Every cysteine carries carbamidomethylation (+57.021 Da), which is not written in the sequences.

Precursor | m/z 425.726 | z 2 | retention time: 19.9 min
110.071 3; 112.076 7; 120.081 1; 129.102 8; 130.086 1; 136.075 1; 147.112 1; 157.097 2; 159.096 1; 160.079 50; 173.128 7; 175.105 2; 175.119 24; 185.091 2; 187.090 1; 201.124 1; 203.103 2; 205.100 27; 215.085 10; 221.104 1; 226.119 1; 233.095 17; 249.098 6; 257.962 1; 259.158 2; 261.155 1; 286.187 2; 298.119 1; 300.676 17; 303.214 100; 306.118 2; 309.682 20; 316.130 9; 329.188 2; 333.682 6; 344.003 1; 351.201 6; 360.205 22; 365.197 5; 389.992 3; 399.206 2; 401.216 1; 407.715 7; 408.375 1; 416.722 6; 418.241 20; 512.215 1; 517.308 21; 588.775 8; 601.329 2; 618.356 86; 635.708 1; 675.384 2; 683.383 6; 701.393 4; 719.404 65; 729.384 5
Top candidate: MTTVDKR, probability 0.99
Modified residues: none; Molecular formula: C34H63N11O12S; Calculated mass: 849.4378 Da; Explained intensity: 77%; Bond coverage: 6 of 6; Protein match: Ectonucleotide pyrophosphatase/phosphodiesterase family member 7 (ENPP7, Q6UWV6); Location: 249-255; Species: Homo sapiens; Measured neutral mass: 849.437 Da; Order not fixed by the main ion series: none
Peak annotations: 303.214 y2; 618.356 y5; 719.404 y6; 205.100 a2; 175.119 y1; 360.205 y6²⁺; 517.308 y4; 309.682 y5²⁺; 418.241 y3; 300.676 y5-H2O²⁺; 233.095 b2; 215.085 b2-H2O; 316.130 b3-H2O; 173.128 int. TV-CO; 416.722 prec-H2O²⁺; 351.201 y6-H2O²⁺; 701.393 y6-H2O; 286.187 y2-NH3; 259.158 y4²⁺; 185.091 int. TT-H2O; 601.329 y5-NH3; 203.103 int. TT; 401.216 y3-NH3; 201.124 int. TV

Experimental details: organism=Homo sapiens. Fragmented by HCD.